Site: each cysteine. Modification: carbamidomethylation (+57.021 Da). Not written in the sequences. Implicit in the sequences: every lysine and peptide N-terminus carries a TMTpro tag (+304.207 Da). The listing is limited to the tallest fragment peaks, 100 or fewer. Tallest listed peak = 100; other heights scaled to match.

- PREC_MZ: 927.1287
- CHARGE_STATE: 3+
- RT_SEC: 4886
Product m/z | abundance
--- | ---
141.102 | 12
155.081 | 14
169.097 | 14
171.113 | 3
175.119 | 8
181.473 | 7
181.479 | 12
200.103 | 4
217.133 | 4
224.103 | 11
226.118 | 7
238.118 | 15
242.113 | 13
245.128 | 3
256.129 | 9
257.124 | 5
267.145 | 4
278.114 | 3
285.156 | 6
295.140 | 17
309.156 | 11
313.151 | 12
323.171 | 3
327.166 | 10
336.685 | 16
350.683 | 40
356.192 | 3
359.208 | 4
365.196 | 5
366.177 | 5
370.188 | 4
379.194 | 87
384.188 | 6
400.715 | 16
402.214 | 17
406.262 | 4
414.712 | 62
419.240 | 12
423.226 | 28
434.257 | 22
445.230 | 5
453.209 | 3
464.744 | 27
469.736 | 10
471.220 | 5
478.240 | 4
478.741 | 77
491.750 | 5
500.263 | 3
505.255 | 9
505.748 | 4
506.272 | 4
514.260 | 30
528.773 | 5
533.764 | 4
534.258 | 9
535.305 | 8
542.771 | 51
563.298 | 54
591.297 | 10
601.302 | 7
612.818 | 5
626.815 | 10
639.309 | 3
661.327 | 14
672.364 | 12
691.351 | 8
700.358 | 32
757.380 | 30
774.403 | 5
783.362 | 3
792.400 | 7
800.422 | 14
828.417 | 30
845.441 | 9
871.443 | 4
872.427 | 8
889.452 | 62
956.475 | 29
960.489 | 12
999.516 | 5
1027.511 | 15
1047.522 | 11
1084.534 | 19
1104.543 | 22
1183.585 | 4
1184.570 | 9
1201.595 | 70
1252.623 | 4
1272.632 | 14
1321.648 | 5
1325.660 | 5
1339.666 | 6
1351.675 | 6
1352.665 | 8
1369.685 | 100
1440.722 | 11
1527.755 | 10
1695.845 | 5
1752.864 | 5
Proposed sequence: EEHGAQAGPASAPAPGSAPTQGSPFR - 99%
Modified residues: only the fixed ones
Theoretical neutral mass: 2778.3646 Da
Share of listed intensity explained: 86%
Backbone bonds with an ion: 23 of 25
Protein: Rho guanine nucleotide exchange factor 33 (Arhgef33, Q8BW86)
Neutral mass: 2778.364 Da
Assignments: 141.102 is PA-CO internal, 155.081 is GP internal, 169.097 is PA internal, 175.119 is y1, 200.103 is AQ internal, 224.103 is PGS-H2O internal, 226.118 is AGP internal, 238.118 is PAS-H2O internal, 242.113 is PGS internal, 245.128 is y4-NH3++, 256.129 is PAS internal, 257.124 is GAQ internal, 309.156 is PTQ-H2O internal, 313.151 is GPAS internal, 323.171 is PAPG internal, 327.166 is PTQ internal, 350.683 is b3++, 370.188 is b4-H2O++, 379.194 is b4++, 384.188 is PTQG internal, 402.214 is y3-NH3, 406.262 is a1, 414.712 is b5++, 419.240 is y3, 434.257 is b1, 445.230 is y8++, 469.736 is b6-H2O++, 471.220 is PTQGS internal, 478.741 is b6++, 505.255 is b7-H2O++, 505.748 is b7-NH3++, 506.272 is y4, 514.260 is b7++, 533.764 is b8-H2O++, 534.258 is b8-NH3++, 535.305 is a2, 542.771 is b8++, 563.298 is b2, 591.297 is b9++, 601.302 is y12++, 626.815 is b10++, 661.327 is b11-H2O++, 672.364 is a3, 691.351 is y6, 700.358 is b3, 757.380 is b4, 792.400 is y7, 800.422 is a5, 828.417 is b5, 871.443 is y8-H2O, 872.427 is y8-NH3, 889.452 is y8, 956.475 is b6, 960.489 is y9, 999.516 is a7, 1027.511 is b7, 1047.522 is y10, 1084.534 is b8, 1104.543 is y11, 1183.585 is y12-H2O, 1184.570 is y12-NH3, 1201.595 is y12, 1252.623 is b10, 1272.632 is y13, 1321.648 is b11-H2O, 1339.666 is b11, 1351.675 is y14-H2O, 1352.665 is y14-NH3, 1369.685 is y14, 1440.722 is y15, 1527.755 is y16, 1695.845 is y18, 1752.864 is y19

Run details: The study's record names Homo sapiens and Mus musculus. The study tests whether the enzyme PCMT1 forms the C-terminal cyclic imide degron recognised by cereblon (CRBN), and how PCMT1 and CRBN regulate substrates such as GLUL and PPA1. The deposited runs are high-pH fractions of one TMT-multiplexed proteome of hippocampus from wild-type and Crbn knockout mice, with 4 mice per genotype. Experimental condition: run type: fraction series; material: hippocampus; tmt channels: wild type and Crbn knockout mice (4 each); fraction: 14. For digestion, trypsin was used. MS/MS on Orbitrap Eclipse, fragmentation by HCD.